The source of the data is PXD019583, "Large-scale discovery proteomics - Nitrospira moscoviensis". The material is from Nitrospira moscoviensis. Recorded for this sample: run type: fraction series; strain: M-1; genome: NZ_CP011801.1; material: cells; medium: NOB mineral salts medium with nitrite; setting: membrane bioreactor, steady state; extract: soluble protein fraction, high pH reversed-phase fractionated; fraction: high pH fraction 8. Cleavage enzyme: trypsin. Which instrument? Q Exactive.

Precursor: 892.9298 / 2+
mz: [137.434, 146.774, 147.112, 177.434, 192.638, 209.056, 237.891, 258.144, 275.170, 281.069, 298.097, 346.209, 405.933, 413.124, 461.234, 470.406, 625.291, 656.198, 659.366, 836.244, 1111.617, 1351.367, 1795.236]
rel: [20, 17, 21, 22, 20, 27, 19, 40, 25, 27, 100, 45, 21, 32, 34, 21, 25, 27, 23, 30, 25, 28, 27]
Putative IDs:
1. C[+57.0215]HDGADKTQIVVDAQK (0.99)
PTMs: carbamidomethylation on C1; Elemental formula: C73H121N23O27S; Monoisotopic mass: 1783.8523 Da; Mass error: -4.1 ppm; Intensity explained: 51%; Backbone bonds with an ion: 8 of 15; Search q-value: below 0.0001; From protein: Uncharacterized protein (NITMOv2_3625, A0A0K2GHC7); Location: 210-225; Species: Nitrospira moscoviensis
Interpreted peaks: y1+ (147.112), y2-NH3+ (258.144), y2+ (275.170), b2+ (298.097), y3+ (346.209), b3+ (413.124), y4+ (461.234), b6+ (656.198), y6+ (659.366)